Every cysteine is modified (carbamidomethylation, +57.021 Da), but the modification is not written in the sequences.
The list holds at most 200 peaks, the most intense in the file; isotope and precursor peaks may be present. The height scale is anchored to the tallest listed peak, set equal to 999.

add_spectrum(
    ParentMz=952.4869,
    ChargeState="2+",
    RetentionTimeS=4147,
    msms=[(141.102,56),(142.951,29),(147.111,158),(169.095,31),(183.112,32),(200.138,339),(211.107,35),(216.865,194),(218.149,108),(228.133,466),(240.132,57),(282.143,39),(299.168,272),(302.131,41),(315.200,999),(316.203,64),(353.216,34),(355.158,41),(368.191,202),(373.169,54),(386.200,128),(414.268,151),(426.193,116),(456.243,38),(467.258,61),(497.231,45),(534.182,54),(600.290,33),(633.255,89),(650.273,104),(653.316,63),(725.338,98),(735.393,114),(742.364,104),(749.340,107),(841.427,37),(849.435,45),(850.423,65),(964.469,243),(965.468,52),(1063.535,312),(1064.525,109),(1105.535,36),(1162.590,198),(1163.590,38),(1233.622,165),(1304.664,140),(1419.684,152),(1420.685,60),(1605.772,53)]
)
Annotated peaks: 147.111: y1 +K; 841.427: y7; 315.200: b3 +KSV; 1063.535: b10; 316.203: b3 13C
Assignment: KSVTIGFDNTFVPM(+15.99)GFK
Chance of being right: 60%
Measured neutral mass: 1902.959 Da

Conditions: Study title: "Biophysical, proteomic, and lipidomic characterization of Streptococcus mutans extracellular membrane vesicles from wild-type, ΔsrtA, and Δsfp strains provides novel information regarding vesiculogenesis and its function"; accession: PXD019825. Organism of origin: Streptococcus mutans serotype C. Recorded for this sample: material: cytoplasmic membrane; medium: Terleckyj defined medium; genotype: srtA deletion. Peptides were produced with trypsin as the protease. Recorded on Q Exactive HF.